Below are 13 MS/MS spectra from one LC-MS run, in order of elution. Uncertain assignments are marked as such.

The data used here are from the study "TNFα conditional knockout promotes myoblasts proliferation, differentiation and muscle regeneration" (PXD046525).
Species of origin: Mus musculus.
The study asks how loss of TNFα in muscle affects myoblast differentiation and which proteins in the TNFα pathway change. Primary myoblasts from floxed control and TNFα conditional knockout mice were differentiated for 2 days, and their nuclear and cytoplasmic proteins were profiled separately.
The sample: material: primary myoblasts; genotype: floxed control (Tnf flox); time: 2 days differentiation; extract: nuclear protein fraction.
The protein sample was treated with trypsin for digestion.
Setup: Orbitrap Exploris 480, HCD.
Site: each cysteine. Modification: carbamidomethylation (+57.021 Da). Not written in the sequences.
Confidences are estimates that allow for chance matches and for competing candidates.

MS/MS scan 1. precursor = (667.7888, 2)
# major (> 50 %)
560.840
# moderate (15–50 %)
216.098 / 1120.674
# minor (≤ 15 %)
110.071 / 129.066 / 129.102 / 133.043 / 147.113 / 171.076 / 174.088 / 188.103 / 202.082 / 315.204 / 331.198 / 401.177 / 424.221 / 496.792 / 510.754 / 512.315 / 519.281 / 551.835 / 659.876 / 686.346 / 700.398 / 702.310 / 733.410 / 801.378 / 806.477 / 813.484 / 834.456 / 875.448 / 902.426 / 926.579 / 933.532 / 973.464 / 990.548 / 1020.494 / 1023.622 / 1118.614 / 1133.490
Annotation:
147.113	y1 +K
424.221	y4 +GYG
702.310	y6 +YN[+0.9840]
801.378	y7 +V
902.426	y8 +T
973.464	y9 +A
1133.490	y10 +C
202.082	b2 +NS
129.102	y1-H2O
174.088	a2
133.043	imm(C(cam))
Sequence: NSCATVYN[+0.9840]GYGK, 85%

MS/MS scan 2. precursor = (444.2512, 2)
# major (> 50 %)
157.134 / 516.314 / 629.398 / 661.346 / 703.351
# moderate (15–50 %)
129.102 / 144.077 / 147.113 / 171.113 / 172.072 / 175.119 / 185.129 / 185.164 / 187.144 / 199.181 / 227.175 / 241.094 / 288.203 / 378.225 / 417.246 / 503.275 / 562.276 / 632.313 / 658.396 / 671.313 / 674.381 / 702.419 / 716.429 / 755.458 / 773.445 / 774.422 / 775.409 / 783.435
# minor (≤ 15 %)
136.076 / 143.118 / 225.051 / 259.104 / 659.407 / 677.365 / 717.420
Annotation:
175.119	y1 +R
288.203	y2 +I
417.246	y3 +E
516.314	y4 +V
629.398	y5 +L
716.429	y6 +S
773.445	y7 +G
172.072	b2 +NG
259.104	b3 +S
378.225	y7-H2O 2+
241.094	b3-H2O
144.077	a2
Sequence: NGSLVEIR, 99%

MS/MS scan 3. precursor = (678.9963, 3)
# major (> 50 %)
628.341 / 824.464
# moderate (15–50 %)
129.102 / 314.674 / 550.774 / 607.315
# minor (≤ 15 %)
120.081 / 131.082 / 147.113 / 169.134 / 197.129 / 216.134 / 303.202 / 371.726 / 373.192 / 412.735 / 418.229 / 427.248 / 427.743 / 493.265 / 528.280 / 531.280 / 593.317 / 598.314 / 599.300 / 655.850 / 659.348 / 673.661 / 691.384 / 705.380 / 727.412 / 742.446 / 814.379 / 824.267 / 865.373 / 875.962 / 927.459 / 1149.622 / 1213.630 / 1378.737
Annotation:
147.113	y1 +K
303.202	y3 +GV
418.229	y4 +N[+0.9840]
742.446	y7 +PVK
371.726	y7 2+
493.265	y9 2+ +DQ
659.348	y12 2+ +FQG
865.373	b6
129.102	y1-H2O
427.248	y8-NH3 2+
120.081	b2-H2O 2+
Sequence: KQCDWFQGDQPVKN[+0.9840]GVK, 90%

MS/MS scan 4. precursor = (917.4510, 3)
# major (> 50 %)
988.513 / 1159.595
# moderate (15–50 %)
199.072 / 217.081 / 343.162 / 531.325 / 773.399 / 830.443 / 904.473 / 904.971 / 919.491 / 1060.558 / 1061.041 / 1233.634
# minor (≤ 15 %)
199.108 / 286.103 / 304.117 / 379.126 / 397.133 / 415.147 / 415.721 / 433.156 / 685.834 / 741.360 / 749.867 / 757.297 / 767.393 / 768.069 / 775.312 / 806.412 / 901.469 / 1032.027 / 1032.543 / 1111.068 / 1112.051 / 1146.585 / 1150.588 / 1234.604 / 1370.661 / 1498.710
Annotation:
531.325	y5
830.443	y8 +PSN[+0.9840]
415.721	y8 2+
901.469	y9 +A
988.513	y10 +S
1146.585	y12 +SA
1370.661	y14 +HS
685.834	y14 2+
1498.710	y15 +Q
749.867	y15 2+
806.412	y16 2+ +I
904.473	y18 2+ +PV
1032.027	y21 2+ +SPA
1060.558	y22 2+ +G
1111.068	y23 2+ +T
1159.595	y24 2+ +P
217.081	b2 +ES
304.117	b3 +S
433.156	b4 +E
775.312	b8
741.360	y15-NH3 2+
1150.588	y24-H2O 2+
199.072	b2-H2O
286.103	b3-H2O
415.147	b4-H2O
757.297	b8-H2O
1234.604	b13-H2O
199.108	int. PT
343.162	int. PTGS
904.971	y18 2+ isotope
Sequence: ESSEPTGSPAPVIQHSSASAPSN[+0.9840]GLSVR, 95%

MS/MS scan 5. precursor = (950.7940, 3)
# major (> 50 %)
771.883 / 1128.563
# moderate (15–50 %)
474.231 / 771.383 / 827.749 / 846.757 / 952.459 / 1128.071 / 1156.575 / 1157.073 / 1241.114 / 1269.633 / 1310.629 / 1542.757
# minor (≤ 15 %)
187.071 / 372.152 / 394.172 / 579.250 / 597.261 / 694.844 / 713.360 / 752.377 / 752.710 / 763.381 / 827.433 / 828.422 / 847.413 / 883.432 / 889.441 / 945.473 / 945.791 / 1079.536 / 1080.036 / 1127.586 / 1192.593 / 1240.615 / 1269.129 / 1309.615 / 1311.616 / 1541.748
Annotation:
474.231	y4
1541.748	y16
771.383	y16 2+
187.071	b2 +GE
372.152	b4 +QG
597.261	b7 +PAG
1309.615	b14
1128.563	y11-H2O
579.250	b7-H2O
Sequence: GEQGPAGPP[+15.9949]GFQGLPGPSGTTGEVGKP[+15.9949]GER, 35%

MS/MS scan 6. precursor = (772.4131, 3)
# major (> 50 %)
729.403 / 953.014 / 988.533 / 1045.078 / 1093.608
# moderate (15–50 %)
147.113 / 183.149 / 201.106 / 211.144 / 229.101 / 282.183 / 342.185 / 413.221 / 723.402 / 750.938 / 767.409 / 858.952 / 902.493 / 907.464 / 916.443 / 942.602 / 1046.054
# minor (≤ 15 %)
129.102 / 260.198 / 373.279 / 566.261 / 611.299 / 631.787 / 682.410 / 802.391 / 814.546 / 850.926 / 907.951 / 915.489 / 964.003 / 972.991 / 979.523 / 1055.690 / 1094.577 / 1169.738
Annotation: none made
Sequence: unknown

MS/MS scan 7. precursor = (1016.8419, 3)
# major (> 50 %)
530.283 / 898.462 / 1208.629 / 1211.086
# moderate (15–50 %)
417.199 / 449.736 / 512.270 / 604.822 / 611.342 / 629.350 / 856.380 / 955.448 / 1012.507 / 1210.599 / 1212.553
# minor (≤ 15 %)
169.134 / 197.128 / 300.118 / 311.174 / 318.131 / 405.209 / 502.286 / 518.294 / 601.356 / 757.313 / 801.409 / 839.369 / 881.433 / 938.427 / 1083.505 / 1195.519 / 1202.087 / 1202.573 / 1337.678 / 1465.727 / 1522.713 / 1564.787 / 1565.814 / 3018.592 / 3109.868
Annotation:
405.209	y4
518.294	y5 +I
801.409	y8 +PAD
898.462	y9 +P
449.736	y9 2+
1012.507	y10 +N
1208.629	y12 +PV
604.822	y12 2+
1337.678	y13 +E
1465.727	y14 +Q
1564.787	y15 +V
1210.599	y24 2+
318.131	b3 +TSE
417.199	b4 +V
530.283	b5 +L
629.350	b6 +V
881.433	y9-NH3
1202.087	y24-NH3 2+
300.118	b3-H2O
512.270	b5-H2O
611.342	b6-H2O
502.286	a5
601.356	a6
169.134	int. VP-CO
197.128	int. VP
311.174	int. PVN
Sequence: TSEVLVPSN[+0.9840]GTANNVVQEPVNPPADISGNK, 60%; or TSEVLVPSNGTAN[+0.9840]NVVQEPVNPPADISGNK, 10%; or TSEVLVPSNGTANN[+0.9840]VVQEPVNPPADISGNK, 10%
These differ only in where the modification sits.

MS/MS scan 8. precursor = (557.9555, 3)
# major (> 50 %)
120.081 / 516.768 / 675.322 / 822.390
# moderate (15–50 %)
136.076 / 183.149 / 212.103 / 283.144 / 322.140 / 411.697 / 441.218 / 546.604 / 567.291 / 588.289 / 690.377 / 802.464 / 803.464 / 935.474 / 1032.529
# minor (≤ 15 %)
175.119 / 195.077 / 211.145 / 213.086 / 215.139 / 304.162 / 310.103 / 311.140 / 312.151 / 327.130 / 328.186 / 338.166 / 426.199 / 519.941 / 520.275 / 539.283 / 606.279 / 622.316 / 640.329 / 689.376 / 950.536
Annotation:
175.119	y1 +R
304.162	y2 +E
441.218	y3 +H
588.289	y4 +F
675.322	y5 +S
338.166	y5 2+
822.390	y6 +F
411.697	y6 2+
935.474	y7 +I
1032.529	y8 +P
516.768	y8 2+
567.291	y9 2+ +T
519.941	y13 3+
212.103	b2 +NP
327.130	b3 +D
426.199	b4 +V
539.283	b5 +L
640.329	b6 +T
195.077	b2-NH3
310.103	b3-NH3
622.316	b6-H2O
183.149	int. PI-CO
211.145	int. PI
213.086	int. PD
215.139	int. LT
328.186	int. DVL
120.081	imm(F)
520.275	y13 3+ isotope
Sequence: NPDVLTPIFSFHER, 99%

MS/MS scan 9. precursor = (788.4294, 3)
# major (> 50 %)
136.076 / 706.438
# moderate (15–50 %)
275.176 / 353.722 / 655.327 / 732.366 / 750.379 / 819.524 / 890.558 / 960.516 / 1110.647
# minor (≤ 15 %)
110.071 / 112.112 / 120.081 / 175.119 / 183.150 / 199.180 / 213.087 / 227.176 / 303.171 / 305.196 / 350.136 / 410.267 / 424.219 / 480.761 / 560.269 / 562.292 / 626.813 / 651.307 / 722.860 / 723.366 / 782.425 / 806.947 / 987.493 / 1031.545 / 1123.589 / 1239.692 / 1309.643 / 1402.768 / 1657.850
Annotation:
175.119	y1 +R
562.292	y5
782.425	p-H2O 3+
110.071	imm(H)
Sequence: DVHGQLSILWRRPSRSTAQR, 20%; or KEPLLPVYLGSWIEEFSLNK at M+1, 10%
Different peptides fit this precursor.

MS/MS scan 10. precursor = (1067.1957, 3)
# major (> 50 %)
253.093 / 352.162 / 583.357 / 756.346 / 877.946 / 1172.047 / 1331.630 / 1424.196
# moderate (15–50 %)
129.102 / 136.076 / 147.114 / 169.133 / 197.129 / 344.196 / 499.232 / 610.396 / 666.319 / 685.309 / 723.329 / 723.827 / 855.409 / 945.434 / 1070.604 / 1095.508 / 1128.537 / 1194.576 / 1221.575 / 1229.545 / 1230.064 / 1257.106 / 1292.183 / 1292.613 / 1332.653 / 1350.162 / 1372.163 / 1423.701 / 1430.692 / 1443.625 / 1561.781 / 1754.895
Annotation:
147.114	y1 +K
583.357	y5
1070.604	y9
1561.781	y14
1372.163	y26 2+
197.129	b2 +PV
344.196	b3 +F
945.434	b9
129.102	y1-H2O
169.133	a2
136.076	imm(Y)
Sequence: PVFLCGGDVTGESGYVASEGFPNLYPPNKK, 90%

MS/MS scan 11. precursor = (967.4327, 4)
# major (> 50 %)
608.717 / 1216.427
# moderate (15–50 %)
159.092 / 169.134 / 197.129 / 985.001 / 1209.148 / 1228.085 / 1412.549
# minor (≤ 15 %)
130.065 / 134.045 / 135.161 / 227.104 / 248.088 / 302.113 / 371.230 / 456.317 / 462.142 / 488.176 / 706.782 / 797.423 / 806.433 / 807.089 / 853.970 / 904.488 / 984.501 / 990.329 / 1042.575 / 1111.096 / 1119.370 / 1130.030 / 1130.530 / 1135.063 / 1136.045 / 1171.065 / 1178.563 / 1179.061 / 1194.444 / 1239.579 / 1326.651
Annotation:
134.045	y1 +D
248.088	y3 +GG
990.329	y9
1119.370	y10 +E
1216.427	y11 +P
1412.549	y13 +PV
197.129	b2 +VP
1042.575	b9
797.423	b14 2+
853.970	b15 2+ +I
904.488	b16 2+ +T
984.501	b17 2+ +C
1135.063	b19 2+ +WD
1228.085	b21 2+ +AD
169.134	a2
227.104	int. PE
302.113	int. WD
462.142	int. CWD
488.176	int. WDAD
159.092	imm(W)
985.001	b17 2+ isotope
Sequence: VPPPVFYNKPPEIDITCWDADPVPEEEEGFEGGD + a sodium ion in place of a proton (+21.982 Da) (site open), 40%

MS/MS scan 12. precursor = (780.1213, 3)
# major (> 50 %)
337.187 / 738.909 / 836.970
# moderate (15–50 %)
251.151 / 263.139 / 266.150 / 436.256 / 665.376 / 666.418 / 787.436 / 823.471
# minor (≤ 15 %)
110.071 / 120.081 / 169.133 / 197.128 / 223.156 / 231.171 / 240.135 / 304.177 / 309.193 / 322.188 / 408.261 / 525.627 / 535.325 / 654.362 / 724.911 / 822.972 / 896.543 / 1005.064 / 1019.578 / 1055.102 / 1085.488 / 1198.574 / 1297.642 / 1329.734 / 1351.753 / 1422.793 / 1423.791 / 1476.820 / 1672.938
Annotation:
231.171	y2 +VL
666.418	y7
251.151	b2 +HL
322.188	b3 +A
1019.578	b10
1329.734	b14
665.376	b14 2+
1476.820	b15 +F
738.909	b15 2+
787.436	b16 2+ +P
1672.938	b17 +V
836.970	b17 2+
1005.064	b21 2+
304.177	b3-H2O
223.156	a2
169.133	int. PV-CO
197.128	int. PV
240.135	int. PAA
266.150	int. APP
337.187	int. PPAA
436.256	int. PPAAV
535.325	int. PPAAVV
110.071	imm(H)
120.081	imm(F)
Sequence: HLAPPGLHPVPGGVFPVPPAAVVL, 90%

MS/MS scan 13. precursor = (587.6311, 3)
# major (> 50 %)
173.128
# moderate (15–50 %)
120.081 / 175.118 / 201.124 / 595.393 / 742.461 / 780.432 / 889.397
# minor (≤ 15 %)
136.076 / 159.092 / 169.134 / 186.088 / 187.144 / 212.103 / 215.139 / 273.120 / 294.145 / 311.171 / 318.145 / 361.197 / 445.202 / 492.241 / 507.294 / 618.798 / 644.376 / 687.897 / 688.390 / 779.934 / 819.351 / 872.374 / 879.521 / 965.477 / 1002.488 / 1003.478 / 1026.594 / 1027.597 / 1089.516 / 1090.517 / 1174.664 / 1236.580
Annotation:
175.118	y1 +R
361.197	y2 +W
492.241	y3 +M
889.397	y7
445.202	y7 2+
1002.488	y8 +L
1089.516	y9 +S
1236.580	y10 +F
618.798	y10 2+
212.103	b2 +NP
311.171	b3 +V
872.374	y7-NH3
294.145	b3-NH3
507.294	b5-H2O
120.081	imm(F)
159.092	imm(W)
1090.517	y9 isotope
Sequence: NPVTIFSLAT[-18.0106]NEMWR, 60%; or NPVTIFSLATNE[-18.0106]MWR, 25%
These differ only in where the modification sits.